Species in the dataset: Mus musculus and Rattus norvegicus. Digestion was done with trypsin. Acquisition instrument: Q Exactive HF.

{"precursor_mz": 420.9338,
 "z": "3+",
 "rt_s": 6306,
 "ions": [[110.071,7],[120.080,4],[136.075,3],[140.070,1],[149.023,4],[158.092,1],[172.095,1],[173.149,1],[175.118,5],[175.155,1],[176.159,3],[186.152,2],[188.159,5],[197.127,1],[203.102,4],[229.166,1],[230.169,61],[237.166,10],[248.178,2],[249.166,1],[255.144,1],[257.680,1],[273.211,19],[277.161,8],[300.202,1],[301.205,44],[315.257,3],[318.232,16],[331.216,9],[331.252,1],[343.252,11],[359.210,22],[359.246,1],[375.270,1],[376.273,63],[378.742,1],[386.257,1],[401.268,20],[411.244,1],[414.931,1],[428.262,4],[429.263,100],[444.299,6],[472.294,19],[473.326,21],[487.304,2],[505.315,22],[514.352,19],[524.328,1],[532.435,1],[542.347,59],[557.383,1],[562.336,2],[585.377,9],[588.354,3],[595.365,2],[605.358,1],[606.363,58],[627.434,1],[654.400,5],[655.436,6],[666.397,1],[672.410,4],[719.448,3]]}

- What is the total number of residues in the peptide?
  7 residues in total.

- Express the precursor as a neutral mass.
  M = (m/z − 1.00728) × 3 = 1259.780 Da.

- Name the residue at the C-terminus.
  Lysine (K)

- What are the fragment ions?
  y1 +K(tmt) 376.27
y2 +E 505.32
y3 +T 606.36
y4 +I 719.45
b1 +(tmt)-A 301.21
b2 +Q 429.26
b3 +I 542.35
b4 +I 655.44
y1-NH3 359.25
y2-H2O 487.30
y3-H2O 588.35
a1 273.21
a2 401.27
a3 514.35
a4 627.43
precursor-H2O+++ 414.93
tag ion 230.17

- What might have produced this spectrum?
  (tmt)-AQIITEK(tmt)
Assignment confidence: confident, 98%

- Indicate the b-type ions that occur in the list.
  b1, b2, b3 and b4.

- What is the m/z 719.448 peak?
  m/z 719.448: y4, the last 4 residues (ITEK), charge 1+.